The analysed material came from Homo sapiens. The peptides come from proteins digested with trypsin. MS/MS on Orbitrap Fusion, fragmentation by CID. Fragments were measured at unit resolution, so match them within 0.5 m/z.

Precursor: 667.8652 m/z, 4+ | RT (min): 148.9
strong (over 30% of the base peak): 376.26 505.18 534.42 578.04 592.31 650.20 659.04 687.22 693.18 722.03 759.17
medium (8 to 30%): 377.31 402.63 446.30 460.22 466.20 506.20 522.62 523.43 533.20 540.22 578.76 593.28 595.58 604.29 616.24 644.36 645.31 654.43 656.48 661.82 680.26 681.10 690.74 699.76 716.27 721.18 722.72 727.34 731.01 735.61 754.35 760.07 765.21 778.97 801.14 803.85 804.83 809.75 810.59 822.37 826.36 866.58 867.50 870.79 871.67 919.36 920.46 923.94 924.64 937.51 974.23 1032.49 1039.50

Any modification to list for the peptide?
Yes. What should be reported: a TMT 6/10/11-plex tag on the N-terminus and a TMT 6/10/11-plex tag on K20.

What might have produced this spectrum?
[TMT6plex]-QPHILLLDEATSALDTESEK[TMT6plex], confident

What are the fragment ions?
376.26  y1+
505.18  y2+
721.18  y4+
822.37  y5+
937.51  y6+
690.74  y11++
731.01  b11++
866.58  b14++
923.94  b15++
1032.49  y7-H2O+
722.03  b11-H2O++
592.31  y3+ or b3+
1039.50  y17++ or b17++
377.31  y1+ isotope
506.20  y2+ isotope

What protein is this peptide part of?
ATP-dependent translocase ABCB1 (ABCB1, P08183), residues 1193 to 1212.

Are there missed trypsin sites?
Zero missed sites.

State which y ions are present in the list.
y1, y2, y4, y5, y6 and y11.

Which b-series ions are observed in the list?
b11, b14 and b15.